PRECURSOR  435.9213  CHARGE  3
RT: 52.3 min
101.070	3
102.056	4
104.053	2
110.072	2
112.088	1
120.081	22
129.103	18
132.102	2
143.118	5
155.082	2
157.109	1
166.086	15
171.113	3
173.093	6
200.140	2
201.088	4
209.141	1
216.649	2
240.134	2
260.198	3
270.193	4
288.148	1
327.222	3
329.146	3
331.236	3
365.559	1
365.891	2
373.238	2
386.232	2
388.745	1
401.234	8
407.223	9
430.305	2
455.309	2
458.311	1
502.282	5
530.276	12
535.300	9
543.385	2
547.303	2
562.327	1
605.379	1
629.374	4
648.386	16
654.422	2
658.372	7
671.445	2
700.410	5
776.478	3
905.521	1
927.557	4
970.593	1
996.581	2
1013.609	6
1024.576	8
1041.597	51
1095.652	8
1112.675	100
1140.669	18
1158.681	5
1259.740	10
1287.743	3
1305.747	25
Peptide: RIMEKIRNVF, 0.99
PTMs: none | Molecular formula: C58H100N18O14S | Explained intensity: 71% | Backbone bonds with an ion: 8 of 9 | From protein: Schlafen family member 5 (SLFN5, Q08AF3) | Protein positions: 590-599 | Taxon: Homo sapiens | Measured neutral mass: 1304.742 Da
Assigned peaks:
mz,ion
166.086,y(1)
535.300,y(4)
648.386,y(5)
776.478,y(6)
388.745,y(6)(2+)
905.521,y(7)
270.193,b(2)
401.234,b(3)
530.276,b(4)
658.372,b(5)
386.232,b(6)(2+)
927.557,b(7)
1041.597,b(8)
1140.669,b(9)
1024.576,b(8)-NH3
562.327,b(9)-NH3(2+)
373.238,a(3)
502.282,a(4)
1013.609,a(8)
1112.675,a(9)
1305.747,prec
102.056,imm. E
104.053,imm. M
112.088,imm. R-NH3
120.081,imm. F

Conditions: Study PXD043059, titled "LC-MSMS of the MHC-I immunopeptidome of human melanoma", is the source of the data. Taxon: Homo sapiens. Sample conditions: extract: MHC class I immunoprecipitated peptides. No protease step here; the peptides were measured undigested. Data were collected on orbitrap.